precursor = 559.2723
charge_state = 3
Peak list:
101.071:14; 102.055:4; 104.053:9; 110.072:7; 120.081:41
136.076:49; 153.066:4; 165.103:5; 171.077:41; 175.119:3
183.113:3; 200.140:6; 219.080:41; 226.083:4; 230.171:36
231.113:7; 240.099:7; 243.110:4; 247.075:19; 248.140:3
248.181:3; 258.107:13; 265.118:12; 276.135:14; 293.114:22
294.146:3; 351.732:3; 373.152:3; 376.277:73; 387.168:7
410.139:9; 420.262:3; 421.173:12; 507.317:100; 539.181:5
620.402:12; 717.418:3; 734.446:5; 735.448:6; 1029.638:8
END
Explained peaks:
mz,ion
376.277,y1
507.317,y2
620.402,y3
734.446,y4
247.075,b2
410.139,b3
539.181,b4
717.418,y4-NH3
219.080,a2
240.099,int. EQ-H2O
243.110,int. QN
248.140,int. QF-CO
258.107,int. EQ
265.118,int. YE-CO
276.135,int. QF
293.114,int. YE
421.173,int. YEQ
101.071,immonium Q
102.055,immonium E
104.053,immonium M
120.081,immonium F
136.076,immonium Y
230.171,whole tag
Interpretation: DMYEQFQNIMK[TMT6plex] (99%)
Modified residues: a TMT 6/10/11-plex tag on K11
Formula: C71[13C]4H115N16[15N]O22S2
Backbone bonds with an ion: 7 of 10
Taxon: Homo sapiens
Neutral mass: 1674.795 Da

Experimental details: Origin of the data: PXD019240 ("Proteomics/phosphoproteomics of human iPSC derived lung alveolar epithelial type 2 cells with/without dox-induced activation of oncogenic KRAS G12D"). Taxon: Homo sapiens. Recorded for this sample: strain: iPSC line with NKX2-1 GFP and SFTPC tdTomato reporters; material: iPSC-derived alveolar epithelial type 2 cells; genotype: doxycycline-inducible KRAS G12D in AAVS1; extract: whole proteome; tmt mix: doxycycline vs vehicle. Enzyme: trypsin. MS used: Q Exactive HF-X. Fragment m/z values are singly charged equivalents where a charge could be assigned, and as recorded otherwise.